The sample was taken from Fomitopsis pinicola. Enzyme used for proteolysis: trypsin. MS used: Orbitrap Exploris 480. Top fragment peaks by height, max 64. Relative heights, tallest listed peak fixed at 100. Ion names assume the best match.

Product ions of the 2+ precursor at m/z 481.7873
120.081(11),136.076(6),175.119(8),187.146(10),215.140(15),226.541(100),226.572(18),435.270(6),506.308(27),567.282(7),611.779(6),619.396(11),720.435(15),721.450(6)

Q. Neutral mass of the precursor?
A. M = (m/z − 1.00728) × 2 = 961.560 Da.

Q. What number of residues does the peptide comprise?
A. The peptide is 8 residues long.

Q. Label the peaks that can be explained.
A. 120.081 -> Imm-F, 175.119 -> y1, 215.140 -> a2, 435.270 -> y3, 506.308 -> y4, 619.396 -> y5, 720.435 -> y6

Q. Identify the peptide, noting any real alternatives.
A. ELTIALFR [very strong, 99%]

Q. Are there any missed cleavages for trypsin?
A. None were missed.

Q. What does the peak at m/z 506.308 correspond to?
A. m/z 506.308, ion y4, the last 4 residues (ALFR), charge 1+.

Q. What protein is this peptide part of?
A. SAPS-domain-containing protein (FOMPIDRAFT_1033192, S8DU80, Fomitopsis schrenkii), residues 687 to 694.

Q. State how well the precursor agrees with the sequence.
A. Error +0.4 ppm vs. calculated m/z 481.7871.